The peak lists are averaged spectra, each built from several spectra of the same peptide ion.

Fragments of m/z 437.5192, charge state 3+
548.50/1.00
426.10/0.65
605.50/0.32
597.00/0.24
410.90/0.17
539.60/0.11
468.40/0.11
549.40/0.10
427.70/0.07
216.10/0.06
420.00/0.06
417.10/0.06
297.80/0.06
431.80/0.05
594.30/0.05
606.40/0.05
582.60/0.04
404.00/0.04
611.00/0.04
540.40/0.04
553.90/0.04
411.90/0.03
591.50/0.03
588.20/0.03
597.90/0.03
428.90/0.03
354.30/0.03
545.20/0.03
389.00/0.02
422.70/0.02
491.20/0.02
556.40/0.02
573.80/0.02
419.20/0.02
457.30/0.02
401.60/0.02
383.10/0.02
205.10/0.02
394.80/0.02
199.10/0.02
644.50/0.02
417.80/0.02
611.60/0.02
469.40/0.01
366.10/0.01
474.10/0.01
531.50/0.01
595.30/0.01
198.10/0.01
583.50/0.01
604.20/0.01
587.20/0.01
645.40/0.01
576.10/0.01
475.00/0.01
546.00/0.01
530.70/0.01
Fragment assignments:
- 457.30: y4
- 594.30: y5
- 297.80: y5(2+)
- 354.30: y6(2+)
- 410.90: y7(2+)
- 468.40: y8(2+)
- 548.50: y9(2+)
- 605.50: y10(2+)
- 216.10: b2
- 491.20: b4
- 427.70: b7(2+)
- 553.90: b9(2+)
- 539.60: y9-H2O(2+)
- 595.30: y5 13C
Candidate peptides: {"TNC(+57.02)DLLHDHGE": "99%"}
Mods: carbamidomethylation on C3; Chemical formula: C52H79N17O21S; Protein's organism: Gallus gallus

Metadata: Sample origin: Gallus gallus. Fragmentation was done with CID. Fragment masses are of low resolution, good to about 0.5 m/z.